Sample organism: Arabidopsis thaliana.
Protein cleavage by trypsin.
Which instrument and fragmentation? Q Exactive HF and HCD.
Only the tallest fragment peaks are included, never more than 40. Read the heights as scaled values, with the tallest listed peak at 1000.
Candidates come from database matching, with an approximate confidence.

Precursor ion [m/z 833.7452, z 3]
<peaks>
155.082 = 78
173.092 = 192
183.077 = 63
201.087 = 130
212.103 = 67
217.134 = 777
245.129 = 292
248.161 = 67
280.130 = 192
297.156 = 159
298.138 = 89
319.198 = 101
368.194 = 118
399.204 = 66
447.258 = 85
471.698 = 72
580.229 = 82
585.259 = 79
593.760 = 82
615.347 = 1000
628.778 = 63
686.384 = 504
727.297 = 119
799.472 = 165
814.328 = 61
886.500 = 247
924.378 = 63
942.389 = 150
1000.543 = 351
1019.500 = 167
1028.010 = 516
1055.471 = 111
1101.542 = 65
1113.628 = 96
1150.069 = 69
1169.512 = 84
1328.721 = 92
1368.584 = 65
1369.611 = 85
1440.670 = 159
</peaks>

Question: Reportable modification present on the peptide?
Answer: Yes. To report: carbamidomethylation on C8.

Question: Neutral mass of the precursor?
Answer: In daltons, 2498.214, from (m/z − 1.00728) × 3.

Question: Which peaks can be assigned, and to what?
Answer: 173.09: a2, 183.08: b2-H2O, 201.09: b2, 212.10: internal PN, 217.13: internal PF-CO, 245.13: internal PF, 248.16: y2, 280.13: b3-H2O, 297.16: internal PAQ, 298.14: b3, 319.20: y3, 368.19: internal APAQ, 447.26: y4, 580.23: internal PNAC(+57.02)H, 615.35: y6, 686.38: y7, 727.30: internal PNAC(+57.02)HF, 799.47: y8, 886.50: y9, 1000.54: y10, 1019.50: y19-NH3^2, 1028.01: y19^2, 1101.54: y20^2, 1113.63: y11, 1150.07: y21^2, 1328.72: y13, 1368.58: b12-H2O

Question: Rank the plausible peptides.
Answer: EAPFPNAC(+57.02)HFSQINSLAPAQATK (prob. 0.99)

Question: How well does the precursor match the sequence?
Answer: Theoretical m/z = 833.7410, thus error = +5.0 ppm.

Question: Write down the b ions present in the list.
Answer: b2 and b3.

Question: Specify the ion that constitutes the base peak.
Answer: m/z 615.347: y6, the last 6 residues (PAQATK), charge 1+.

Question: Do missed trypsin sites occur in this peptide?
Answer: No site was missed.